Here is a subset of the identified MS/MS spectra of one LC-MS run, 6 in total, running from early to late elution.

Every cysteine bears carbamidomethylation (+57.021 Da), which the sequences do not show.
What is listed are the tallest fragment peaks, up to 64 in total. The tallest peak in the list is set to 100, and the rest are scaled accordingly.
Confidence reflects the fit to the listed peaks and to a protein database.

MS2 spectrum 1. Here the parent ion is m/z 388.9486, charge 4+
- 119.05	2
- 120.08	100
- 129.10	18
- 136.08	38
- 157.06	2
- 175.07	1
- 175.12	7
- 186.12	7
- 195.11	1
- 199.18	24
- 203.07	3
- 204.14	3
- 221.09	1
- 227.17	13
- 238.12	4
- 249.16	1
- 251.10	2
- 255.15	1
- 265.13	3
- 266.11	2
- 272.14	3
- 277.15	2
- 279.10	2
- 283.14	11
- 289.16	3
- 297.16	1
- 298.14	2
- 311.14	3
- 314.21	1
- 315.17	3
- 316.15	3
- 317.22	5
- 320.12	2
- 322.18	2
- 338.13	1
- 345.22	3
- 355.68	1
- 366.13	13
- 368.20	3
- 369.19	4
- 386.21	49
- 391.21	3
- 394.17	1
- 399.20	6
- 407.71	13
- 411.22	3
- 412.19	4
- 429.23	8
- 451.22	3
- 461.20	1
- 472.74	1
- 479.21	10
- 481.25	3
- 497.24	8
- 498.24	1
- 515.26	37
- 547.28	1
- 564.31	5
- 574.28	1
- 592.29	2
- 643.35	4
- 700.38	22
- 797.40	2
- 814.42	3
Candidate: LISDYFNGKEPNR
Posterior probability: 99%
Also possible: n/a
Theoretical neutral mass: 1551.7682 Da
Mass error: -1.8 ppm
Precursor neutral mass: 1551.765 Da
Residues whose order the peaks leave open: none
Peak annotations:
- 119.05	2 (?)
- 120.08	100 (Imm-F)
- 129.10	18 (?)
- 136.08	38 (Imm-Y)
- 157.06	2 (?)
- 175.07	1 (internal SD-CO)
- 175.12	7 (y1)
- 186.12	7 (internal GK)
- 195.11	1 (?)
- 199.18	24 (a2)
- 203.07	3 (internal SD)
- 204.14	3 (?)
- 221.09	1 (?)
- 227.17	13 (b2)
- 238.12	4 (?)
- 249.16	1 (?)
- 251.10	2 (internal DY-CO)
- 255.15	1 (?)
- 265.13	3 (?)
- 266.11	2 (?)
- 272.14	3 (y2-NH3)
- 277.15	2 (?)
- 279.10	2 (internal DY)
- 283.14	11 (?)
- 289.16	3 (y2)
- 297.16	1 (internal GKE-H2O)
- 298.14	2 (internal ISD-H2O)
- 311.14	3 (internal YF)
- 314.21	1 (b3)
- 315.17	3 (internal GKE)
- 316.15	3 (internal ISD)
- 317.22	5 (?)
- 320.12	2 (?)
- 322.18	2 (y5++)
- 338.13	1 (?)
- 345.22	3 (?)
- 355.68	1 (?)
- 366.13	13 (internal SDY)
- 368.20	3 (y3-H2O)
- 369.19	4 (y3-NH3)
- 386.21	49 (y3)
- 391.21	3 (?)
- 394.17	1 (?)
- 399.20	6 (y7-NH3++)
- 407.71	13 (y7++)
- 411.22	3 (b4-H2O)
- 412.19	4 (?)
- 429.23	8 (b4)
- 451.22	3 (?)
- 461.20	1 (?)
- 472.74	1 (y8-NH3++)
- 479.21	10 (internal ISDY)
- 481.25	3 (y8++)
- 497.24	8 (y4-H2O)
- 498.24	1 (?)
- 515.26	37 (y4)
- 547.28	1 (?)
- 564.31	5 (a5)
- 574.28	1 (b5-H2O)
- 592.29	2 (b5)
- 643.35	4 (y5)
- 700.38	22 (y6)
- 797.40	2 (y7-NH3)
- 814.42	3 (y7)

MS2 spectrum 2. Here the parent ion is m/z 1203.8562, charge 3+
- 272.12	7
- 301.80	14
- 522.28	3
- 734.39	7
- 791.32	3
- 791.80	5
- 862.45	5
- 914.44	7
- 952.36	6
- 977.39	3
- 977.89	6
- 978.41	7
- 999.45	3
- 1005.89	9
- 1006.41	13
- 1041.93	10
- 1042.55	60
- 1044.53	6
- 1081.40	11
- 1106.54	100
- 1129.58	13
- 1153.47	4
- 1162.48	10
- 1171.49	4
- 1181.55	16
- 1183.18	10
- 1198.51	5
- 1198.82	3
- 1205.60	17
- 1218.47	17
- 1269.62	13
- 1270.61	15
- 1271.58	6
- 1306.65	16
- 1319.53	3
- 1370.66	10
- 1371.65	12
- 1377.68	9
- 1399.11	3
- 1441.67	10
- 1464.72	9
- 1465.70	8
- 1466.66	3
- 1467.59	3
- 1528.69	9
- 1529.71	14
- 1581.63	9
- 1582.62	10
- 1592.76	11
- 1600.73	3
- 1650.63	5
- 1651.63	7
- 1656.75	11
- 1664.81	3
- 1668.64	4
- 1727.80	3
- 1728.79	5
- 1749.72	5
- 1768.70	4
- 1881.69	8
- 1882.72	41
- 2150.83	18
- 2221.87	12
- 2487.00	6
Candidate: [+42.0106]-SAANDDAQHEHTFDSVDAGASATYPM[+15.9949]QCSALRK
Posterior probability: 99%
Also possible: n/a
Theoretical neutral mass: 3608.5532 Da
Mass error: -1.8 ppm
Precursor neutral mass: 3608.547 Da
Residues whose order the peaks leave open: S1-A3, N4-H9, F13-D14, V16-D17, P25-M26, C28-K33
Peak annotations:
- 272.12	7 (b3)
- 301.80	14 (?)
- 522.28	3 (?)
- 734.39	7 (y6)
- 791.32	3 (b14++)
- 791.80	5 (?)
- 862.45	5 (y7)
- 914.44	7 (?)
- 952.36	6 (b9)
- 977.39	3 (b18++)
- 977.89	6 (?)
- 978.41	7 (?)
- 999.45	3 (?)
- 1005.89	9 (b19++)
- 1006.41	13 (?)
- 1041.93	10 (?)
- 1042.55	60 (?)
- 1044.53	6 (?)
- 1081.40	11 (b10)
- 1106.54	100 (y9)
- 1129.58	13 (?)
- 1153.47	4 (?)
- 1162.48	10 (b23-NH3++)
- 1171.49	4 (?)
- 1181.55	16 (?)
- 1183.18	10 (?)
- 1198.51	5 (?)
- 1198.82	3 (?)
- 1205.60	17 (y10-CH4SO)
- 1218.47	17 (b11)
- 1269.62	13 (y10)
- 1270.61	15 (?)
- 1271.58	6 (?)
- 1306.65	16 (y11-CH4SO)
- 1319.53	3 (b12)
- 1370.66	10 (y11)
- 1371.65	12 (?)
- 1377.68	9 (y12-CH4SO)
- 1399.11	3 (?)
- 1441.67	10 (y12)
- 1464.72	9 (y13-CH4SO)
- 1465.70	8 (?)
- 1466.66	3 (?)
- 1467.59	3 (?)
- 1528.69	9 (y13)
- 1529.71	14 (?)
- 1581.63	9 (b14)
- 1582.62	10 (b14 isotope)
- 1592.76	11 (?)
- 1600.73	3 (?)
- 1650.63	5 (b15-H2O)
- 1651.63	7 (b15-NH3)
- 1656.75	11 (y15)
- 1664.81	3 (?)
- 1668.64	4 (b15)
- 1727.80	3 (y16)
- 1728.79	5 (?)
- 1749.72	5 (b16-H2O)
- 1768.70	4 (?)
- 1881.69	8 (?)
- 1882.72	41 (b17)
- 2150.83	18 (b21-H2O)
- 2221.87	12 (b22-H2O)
- 2487.00	6 (b24-NH3)

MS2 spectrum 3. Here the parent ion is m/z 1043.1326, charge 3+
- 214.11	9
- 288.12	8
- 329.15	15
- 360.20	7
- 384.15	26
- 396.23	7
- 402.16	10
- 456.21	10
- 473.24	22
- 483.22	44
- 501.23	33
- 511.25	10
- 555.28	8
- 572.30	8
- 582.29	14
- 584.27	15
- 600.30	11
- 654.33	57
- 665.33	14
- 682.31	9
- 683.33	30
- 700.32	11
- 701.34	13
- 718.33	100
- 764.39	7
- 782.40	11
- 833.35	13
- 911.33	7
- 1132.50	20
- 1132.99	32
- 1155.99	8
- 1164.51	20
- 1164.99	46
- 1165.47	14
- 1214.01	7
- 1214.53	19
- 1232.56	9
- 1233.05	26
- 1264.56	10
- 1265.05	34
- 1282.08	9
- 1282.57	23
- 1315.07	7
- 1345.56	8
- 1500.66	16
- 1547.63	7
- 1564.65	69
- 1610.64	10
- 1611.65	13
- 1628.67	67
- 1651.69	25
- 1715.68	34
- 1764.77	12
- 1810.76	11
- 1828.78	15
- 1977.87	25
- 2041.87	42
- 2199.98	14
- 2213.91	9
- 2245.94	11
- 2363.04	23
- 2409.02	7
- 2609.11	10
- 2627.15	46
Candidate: TADGGVVTVGGGDGGVLSPGEGGM[+15.9949]NHDPM[+15.9949]NGAGR
Posterior probability: 90%
Also possible: n/a
Theoretical neutral mass: 3126.3731 Da
Mass error: +0.9 ppm
Precursor neutral mass: 3126.376 Da
Residues whose order the peaks leave open: T1-D3, G12-D13, G14-V16, P19-E21, G22-H26, P28-N30, G31-R34
Peak annotations:
- 214.11	9 (?)
- 288.12	8 (b3)
- 329.15	15 (internal DGGV)
- 360.20	7 (y4)
- 384.15	26 (b5-H2O)
- 396.23	7 (?)
- 402.16	10 (b5)
- 456.21	10 (?)
- 473.24	22 (a6)
- 483.22	44 (b6-H2O)
- 501.23	33 (b6)
- 511.25	10 (?)
- 555.28	8 (?)
- 572.30	8 (a7)
- 582.29	14 (b7-H2O)
- 584.27	15 (?)
- 600.30	11 (b7)
- 654.33	57 (y7-CH4SO)
- 665.33	14 (?)
- 682.31	9 (?)
- 683.33	30 (b8-H2O)
- 700.32	11 (?)
- 701.34	13 (b8)
- 718.33	100 (y7)
- 764.39	7 (?)
- 782.40	11 (b9-H2O)
- 833.35	13 (y8)
- 911.33	7 (?)
- 1132.50	20 (?)
- 1132.99	32 (?)
- 1155.99	8 (y25-NH3++)
- 1164.51	20 (y25++)
- 1164.99	46 (?)
- 1165.47	14 (?)
- 1214.01	7 (y26++)
- 1214.53	19 (?)
- 1232.56	9 (?)
- 1233.05	26 (?)
- 1264.56	10 (y27++)
- 1265.05	34 (?)
- 1282.08	9 (?)
- 1282.57	23 (?)
- 1315.07	7 (?)
- 1345.56	8 (y13)
- 1500.66	16 (?)
- 1547.63	7 (?)
- 1564.65	69 (y16-CH4SO)
- 1610.64	10 (y16-H2O)
- 1611.65	13 (y16-NH3)
- 1628.67	67 (y16)
- 1651.69	25 (y17-CH4SO)
- 1715.68	34 (y17)
- 1764.77	12 (y18-CH4SO)
- 1810.76	11 (y18-H2O)
- 1828.78	15 (y18)
- 1977.87	25 (y21-CH4SO)
- 2041.87	42 (y21)
- 2199.98	14 (?)
- 2213.91	9 (y23)
- 2245.94	11 (?)
- 2363.04	23 (y26-CH4SO)
- 2409.02	7 (y26-H2O)
- 2609.11	10 (y28-H2O)
- 2627.15	46 (y28)

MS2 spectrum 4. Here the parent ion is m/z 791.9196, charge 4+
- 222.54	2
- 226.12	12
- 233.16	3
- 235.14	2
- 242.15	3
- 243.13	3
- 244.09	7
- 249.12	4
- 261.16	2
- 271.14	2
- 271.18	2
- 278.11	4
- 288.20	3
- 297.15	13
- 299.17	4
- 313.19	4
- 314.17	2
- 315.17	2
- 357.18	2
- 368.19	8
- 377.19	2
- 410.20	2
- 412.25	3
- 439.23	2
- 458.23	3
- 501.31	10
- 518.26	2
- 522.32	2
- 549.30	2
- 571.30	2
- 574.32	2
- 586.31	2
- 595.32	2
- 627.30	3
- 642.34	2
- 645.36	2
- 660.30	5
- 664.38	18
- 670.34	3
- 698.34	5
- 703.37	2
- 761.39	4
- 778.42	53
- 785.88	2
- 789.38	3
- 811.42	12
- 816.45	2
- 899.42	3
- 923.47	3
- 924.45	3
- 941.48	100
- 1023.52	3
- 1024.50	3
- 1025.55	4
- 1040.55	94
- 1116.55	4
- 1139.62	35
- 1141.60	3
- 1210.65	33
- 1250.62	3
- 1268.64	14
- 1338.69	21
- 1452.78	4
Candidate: APQAAGVIHTDFEKTFIQAVVYNYNVLR
Posterior probability: 90%
Also possible: n/a
Theoretical neutral mass: 3163.6455 Da
Mass error: +1.2 ppm
Precursor neutral mass: 3163.649 Da
Residues whose order the peaks leave open: A1-Q3, G6-V7, I8-I17, N25-V26, L27-R28
Peak annotations:
- 222.54	2 (?)
- 226.12	12 (internal PQ)
- 233.16	3 (internal FI-CO)
- 235.14	2 (?)
- 242.15	3 (internal IQ)
- 243.13	3 (?)
- 244.09	7 (?)
- 249.12	4 (internal TF)
- 261.16	2 (internal FI)
- 271.14	2 (?)
- 271.18	2 (y2-NH3)
- 278.11	4 (internal YN)
- 288.20	3 (y2)
- 297.15	13 (b3)
- 299.17	4 (internal QAV)
- 313.19	4 (internal IQA)
- 314.17	2 (?)
- 315.17	2 (?)
- 357.18	2 (?)
- 368.19	8 (b4)
- 377.19	2 (?)
- 410.20	2 (?)
- 412.25	3 (?)
- 439.23	2 (b5)
- 458.23	3 (?)
- 501.31	10 (y4)
- 518.26	2 (?)
- 522.32	2 (?)
- 549.30	2 (?)
- 571.30	2 (?)
- 574.32	2 (?)
- 586.31	2 (?)
- 595.32	2 (b7)
- 627.30	3 (?)
- 642.34	2 (?)
- 645.36	2 (?)
- 660.30	5 (?)
- 664.38	18 (y5)
- 670.34	3 (?)
- 698.34	5 (?)
- 703.37	2 (?)
- 761.39	4 (y6-NH3)
- 778.42	53 (y6)
- 785.88	2 (?)
- 789.38	3 (?)
- 811.42	12 (?)
- 816.45	2 (?)
- 899.42	3 (?)
- 923.47	3 (?)
- 924.45	3 (y7-NH3)
- 941.48	100 (y7)
- 1023.52	3 (y8-NH3)
- 1024.50	3 (?)
- 1025.55	4 (?)
- 1040.55	94 (y8)
- 1116.55	4 (?)
- 1139.62	35 (y9)
- 1141.60	3 (?)
- 1210.65	33 (y10)
- 1250.62	3 (?)
- 1268.64	14 (?)
- 1338.69	21 (y11)
- 1452.78	4 (?)

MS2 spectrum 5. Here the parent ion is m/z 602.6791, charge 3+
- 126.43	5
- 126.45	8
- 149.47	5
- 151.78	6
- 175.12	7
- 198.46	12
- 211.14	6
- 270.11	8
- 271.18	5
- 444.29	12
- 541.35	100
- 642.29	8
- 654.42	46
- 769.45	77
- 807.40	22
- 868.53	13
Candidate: GPDMPLLTLVDLPGLVR
Posterior probability: 90%
Also possible: n/a
Theoretical neutral mass: 1805.0121 Da
Mass error: +1.9 ppm
Precursor neutral mass: 1805.015 Da
Residues whose order the peaks leave open: G1-D3, M4-L9, G14-V16
Peak annotations:
- 126.43	5 (?)
- 126.45	8 (?)
- 149.47	5 (?)
- 151.78	6 (?)
- 175.12	7 (y1)
- 198.46	12 (?)
- 211.14	6 (internal PL)
- 270.11	8 (b3)
- 271.18	5 (y5++)
- 444.29	12 (y4)
- 541.35	100 (y5)
- 642.29	8 (?)
- 654.42	46 (y6)
- 769.45	77 (y7)
- 807.40	22 (b8-H2O)
- 868.53	13 (y8)

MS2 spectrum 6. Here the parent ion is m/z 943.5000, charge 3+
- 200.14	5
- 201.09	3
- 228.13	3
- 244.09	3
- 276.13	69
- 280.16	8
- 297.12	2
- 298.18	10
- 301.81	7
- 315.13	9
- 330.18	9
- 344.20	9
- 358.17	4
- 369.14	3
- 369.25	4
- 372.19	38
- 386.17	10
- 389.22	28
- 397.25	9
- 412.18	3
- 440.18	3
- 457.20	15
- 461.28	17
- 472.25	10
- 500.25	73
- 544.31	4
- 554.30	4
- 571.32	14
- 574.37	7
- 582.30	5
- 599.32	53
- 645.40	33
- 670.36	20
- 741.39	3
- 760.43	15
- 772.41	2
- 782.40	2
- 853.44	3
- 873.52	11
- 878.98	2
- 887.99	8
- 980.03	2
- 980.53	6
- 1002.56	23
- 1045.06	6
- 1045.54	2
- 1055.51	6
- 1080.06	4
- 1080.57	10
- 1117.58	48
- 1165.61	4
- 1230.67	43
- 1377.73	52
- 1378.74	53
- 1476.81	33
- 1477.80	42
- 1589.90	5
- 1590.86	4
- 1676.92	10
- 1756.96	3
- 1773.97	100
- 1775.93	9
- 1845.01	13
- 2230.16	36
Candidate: [-17.0265]-QLFQVAAENAPSIVFIDEIDAIGTKR
Posterior probability: 99%
Also possible: n/a
Theoretical neutral mass: 2827.4756 Da
Mass error: +0.9 ppm
Precursor neutral mass: 2827.478 Da
Residues whose order the peaks leave open: Q1-F3, G23-R26
Peak annotations:
- 200.14	5 (?)
- 201.09	3 (internal AE)
- 228.13	3 (internal QV)
- 244.09	3 (internal EN)
- 276.13	69 (internal FQ)
- 280.16	8 (internal PSI-H2O)
- 297.12	2 (internal AEN-H2O)
- 298.18	10 (internal PSI)
- 301.81	7 (?)
- 315.13	9 (internal AEN)
- 330.18	9 (?)
- 344.20	9 (a3)
- 358.17	4 (?)
- 369.14	3 (?)
- 369.25	4 (?)
- 372.19	38 (b3)
- 386.17	10 (internal AAEN)
- 389.22	28 (internal LFQ)
- 397.25	9 (internal PSIV)
- 412.18	3 (internal ENAP)
- 440.18	3 (?)
- 457.20	15 (?)
- 461.28	17 (y4)
- 472.25	10 (a4)
- 500.25	73 (b4)
- 544.31	4 (internal PSIVF)
- 554.30	4 (?)
- 571.32	14 (a5)
- 574.37	7 (y5)
- 582.30	5 (b5-NH3)
- 599.32	53 (b5)
- 645.40	33 (y6)
- 670.36	20 (b6)
- 741.39	3 (b7)
- 760.43	15 (y7)
- 772.41	2 (?)
- 782.40	2 (?)
- 853.44	3 (?)
- 873.52	11 (y8)
- 878.98	2 (y16-NH3++)
- 887.99	8 (?)
- 980.03	2 (y18++)
- 980.53	6 (?)
- 1002.56	23 (y9)
- 1045.06	6 (?)
- 1045.54	2 (?)
- 1055.51	6 (b10)
- 1080.06	4 (y20++)
- 1080.57	10 (?)
- 1117.58	48 (y10)
- 1165.61	4 (?)
- 1230.67	43 (y11)
- 1377.73	52 (y12)
- 1378.74	53 (?)
- 1476.81	33 (y13)
- 1477.80	42 (y13 isotope)
- 1589.90	5 (y14)
- 1590.86	4 (?)
- 1676.92	10 (y15)
- 1756.96	3 (y16-NH3)
- 1773.97	100 (y16)
- 1775.93	9 (?)
- 1845.01	13 (y17)
- 2230.16	36 (y21)

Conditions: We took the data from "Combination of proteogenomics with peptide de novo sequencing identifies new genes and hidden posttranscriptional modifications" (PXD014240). The origin of the sample is Sordaria macrospora. The sample: strain: R19027 (wild type); genotype: wild type; genome: PRJNA391581; material: mycelium; time: 7 days; medium: BMM liquid medium; method: trypsin digestion, pH 8. Protein digestion was performed with trypsin.